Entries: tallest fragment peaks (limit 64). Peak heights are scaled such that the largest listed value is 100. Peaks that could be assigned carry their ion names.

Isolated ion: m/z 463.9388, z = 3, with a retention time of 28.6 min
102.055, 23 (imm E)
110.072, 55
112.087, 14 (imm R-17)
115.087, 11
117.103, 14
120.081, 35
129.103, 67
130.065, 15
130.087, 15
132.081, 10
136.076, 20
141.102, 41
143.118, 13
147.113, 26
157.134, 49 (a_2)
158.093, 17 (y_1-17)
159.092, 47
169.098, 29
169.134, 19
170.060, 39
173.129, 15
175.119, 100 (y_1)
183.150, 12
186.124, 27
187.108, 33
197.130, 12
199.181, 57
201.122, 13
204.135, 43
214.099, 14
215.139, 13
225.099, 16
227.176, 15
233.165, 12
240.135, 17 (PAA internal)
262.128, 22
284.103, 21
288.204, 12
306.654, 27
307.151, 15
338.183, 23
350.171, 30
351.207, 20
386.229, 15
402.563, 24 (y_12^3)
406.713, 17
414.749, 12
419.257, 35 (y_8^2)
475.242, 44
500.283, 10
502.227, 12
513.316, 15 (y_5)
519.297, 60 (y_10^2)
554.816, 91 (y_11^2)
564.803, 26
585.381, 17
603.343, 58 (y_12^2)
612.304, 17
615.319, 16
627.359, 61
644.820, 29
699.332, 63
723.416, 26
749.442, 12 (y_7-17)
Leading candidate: ALPAAEAPRPVAAR (90%)
Elemental formula: C61H104N20O17
Calculated monoisotopic mass: 1388.7888 Da
Precursor error: +4.1 ppm
Backbone bonds with an ion: 6 of 13
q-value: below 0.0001
Stretches of unproven order: A1-L2, A5-E6, A7-R9, P10-A13

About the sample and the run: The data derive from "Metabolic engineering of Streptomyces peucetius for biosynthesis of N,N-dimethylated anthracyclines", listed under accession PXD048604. Source species: Streptomyces peucetius subsp. caesius. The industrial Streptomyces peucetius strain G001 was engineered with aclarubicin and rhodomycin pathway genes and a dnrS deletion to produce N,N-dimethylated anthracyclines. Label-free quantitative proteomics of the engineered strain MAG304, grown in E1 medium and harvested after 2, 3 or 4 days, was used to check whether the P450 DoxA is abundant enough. The digesting enzyme was trypsin. Run on Q Exactive HF, fragmented with HCD.